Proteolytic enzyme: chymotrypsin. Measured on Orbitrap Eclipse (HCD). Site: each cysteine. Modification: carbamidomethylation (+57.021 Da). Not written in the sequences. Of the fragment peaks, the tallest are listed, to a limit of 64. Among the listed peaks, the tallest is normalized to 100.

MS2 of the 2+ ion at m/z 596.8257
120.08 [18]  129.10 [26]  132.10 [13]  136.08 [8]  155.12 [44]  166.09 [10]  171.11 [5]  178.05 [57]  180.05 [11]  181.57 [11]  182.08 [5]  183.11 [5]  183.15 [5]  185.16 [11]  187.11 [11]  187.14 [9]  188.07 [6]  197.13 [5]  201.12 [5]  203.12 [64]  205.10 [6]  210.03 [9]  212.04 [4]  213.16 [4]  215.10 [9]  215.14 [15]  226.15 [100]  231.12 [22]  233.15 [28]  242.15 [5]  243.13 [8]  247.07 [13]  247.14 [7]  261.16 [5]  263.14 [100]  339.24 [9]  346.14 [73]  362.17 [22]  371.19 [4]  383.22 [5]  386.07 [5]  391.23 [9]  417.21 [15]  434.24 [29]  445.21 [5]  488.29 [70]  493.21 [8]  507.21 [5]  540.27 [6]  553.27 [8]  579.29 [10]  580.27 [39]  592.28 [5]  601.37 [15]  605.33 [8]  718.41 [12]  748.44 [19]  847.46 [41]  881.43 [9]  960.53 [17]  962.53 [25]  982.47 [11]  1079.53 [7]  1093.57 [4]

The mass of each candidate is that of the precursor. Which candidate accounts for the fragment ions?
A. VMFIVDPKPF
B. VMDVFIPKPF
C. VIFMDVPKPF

B.

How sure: 99%
Identified fragments: 166.09 y1; 263.14 y2; 391.23 y3; 488.29 y4; 601.37 y5; 748.44 y6; 962.53 y8; 1093.57 y9; 231.12 b2; 346.14 b3; 445.21 b4; 592.28 b5; 203.12 a2; 417.21 a4; 339.24 internal IPK; 362.17 internal DVF; 493.21 internal MDVF; 120.08 immonium F